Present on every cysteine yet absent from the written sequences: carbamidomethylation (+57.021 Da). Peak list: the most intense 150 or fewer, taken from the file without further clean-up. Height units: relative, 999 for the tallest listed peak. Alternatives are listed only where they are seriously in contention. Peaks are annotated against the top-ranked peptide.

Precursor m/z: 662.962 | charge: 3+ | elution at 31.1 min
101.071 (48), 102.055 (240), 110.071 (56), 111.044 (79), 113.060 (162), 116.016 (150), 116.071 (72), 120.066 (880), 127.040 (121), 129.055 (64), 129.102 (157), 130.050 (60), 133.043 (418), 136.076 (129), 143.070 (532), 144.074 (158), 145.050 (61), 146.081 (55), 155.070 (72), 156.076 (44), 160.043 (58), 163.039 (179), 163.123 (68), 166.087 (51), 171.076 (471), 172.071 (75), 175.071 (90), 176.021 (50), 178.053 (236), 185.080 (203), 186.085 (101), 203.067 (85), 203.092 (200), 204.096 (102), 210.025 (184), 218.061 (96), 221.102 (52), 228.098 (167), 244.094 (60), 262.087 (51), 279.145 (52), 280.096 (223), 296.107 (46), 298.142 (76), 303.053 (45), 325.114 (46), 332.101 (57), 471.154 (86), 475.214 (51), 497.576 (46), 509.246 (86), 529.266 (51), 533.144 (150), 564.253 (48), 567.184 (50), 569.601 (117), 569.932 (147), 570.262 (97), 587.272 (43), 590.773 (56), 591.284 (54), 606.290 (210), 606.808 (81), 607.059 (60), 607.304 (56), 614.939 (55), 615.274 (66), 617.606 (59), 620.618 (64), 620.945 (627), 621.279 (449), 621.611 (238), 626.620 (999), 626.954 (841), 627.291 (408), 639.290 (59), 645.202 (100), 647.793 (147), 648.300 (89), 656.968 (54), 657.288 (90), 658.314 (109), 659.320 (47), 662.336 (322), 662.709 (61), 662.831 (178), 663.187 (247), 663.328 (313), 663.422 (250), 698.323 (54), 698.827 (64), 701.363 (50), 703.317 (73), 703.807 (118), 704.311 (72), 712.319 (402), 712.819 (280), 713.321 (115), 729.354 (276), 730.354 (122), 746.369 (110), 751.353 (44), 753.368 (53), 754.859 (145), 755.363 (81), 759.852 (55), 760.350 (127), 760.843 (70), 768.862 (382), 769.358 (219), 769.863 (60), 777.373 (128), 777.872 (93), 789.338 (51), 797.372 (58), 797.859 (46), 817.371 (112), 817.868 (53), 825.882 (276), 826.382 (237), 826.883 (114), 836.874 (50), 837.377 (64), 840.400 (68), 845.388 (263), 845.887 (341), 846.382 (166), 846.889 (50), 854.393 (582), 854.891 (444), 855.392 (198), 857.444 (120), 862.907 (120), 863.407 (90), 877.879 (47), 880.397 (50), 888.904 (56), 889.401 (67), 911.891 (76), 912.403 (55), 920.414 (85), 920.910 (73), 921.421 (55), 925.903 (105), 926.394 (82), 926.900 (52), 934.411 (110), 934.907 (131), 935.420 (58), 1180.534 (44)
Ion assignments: 120.066 y1 +T | 280.096 y2 +C | 564.253 y5 +LNG | 203.067 b2 +DS | 529.266 b5 +LGR | 658.314 b6 +E | 729.354 b7 +A | 857.444 b8 +K | 509.246 b9²⁺ +C | 1180.534 b10 +Y | 590.773 b10²⁺ | 647.793 b11²⁺ +N | 712.319 b12²⁺ +E | 768.862 b13²⁺ +L | 825.882 b14²⁺ +N | 854.393 b15²⁺ +G | 934.411 b16²⁺ +C | 102.055 y1-H2O | 262.087 y2-H2O | 298.142 b3-H2O | 639.290 b11-NH3²⁺ | 703.317 b12-H2O²⁺ | 703.807 b12-NH3²⁺ | 759.852 b13-H2O²⁺ | 760.350 b13-NH3²⁺ | 817.371 b14-NH3²⁺ | 845.388 b15-H2O²⁺ | 845.887 b15-NH3²⁺ | 925.903 b16-NH3²⁺ | 175.071 a2 | 701.363 a7 | 656.968 precursor-H2O³⁺ | 657.288 precursor-NH3³⁺ | 172.071 int. NG | 218.061 int. GC | 244.094 int. NE | 332.101 int. NGC | 567.184 int. CYNE | 133.043 immonium C(cam) | 136.076 immonium Y | 648.300 b11²⁺+i | 659.320 b6+i | 704.311 b12-NH3²⁺+i | 712.819 b12²⁺+i | 713.321 b12²⁺+2i | 730.354 b7+i | 769.358 b13²⁺+i | 769.863 b13²⁺+2i | 817.868 b14-NH3²⁺+i | 826.382 b14²⁺+i | 826.883 b14²⁺+2i | 846.382 b15-NH3²⁺+i | 846.889 b15-NH3²⁺+2i | 854.891 b15²⁺+i | 855.392 b15²⁺+2i | 934.907 b16²⁺+i
Candidate: DSLGREAKCYNELNGCT 99%
PTMs: only the fixed ones
Monoisotopic mass: 1985.8571 Da
Backbone bonds with an ion: 13 of 16
Protein: Serine protease inhibitor Kazal-type 1 (SPINK1, P00995)
Species: Homo sapiens

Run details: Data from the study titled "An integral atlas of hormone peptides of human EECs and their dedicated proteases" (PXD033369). Species of origin: Homo sapiens. Sample conditions: genotype: CPE knockout. The peptides were not produced by a protease digestion step. Analysis was carried out on Orbitrap Exploris 480.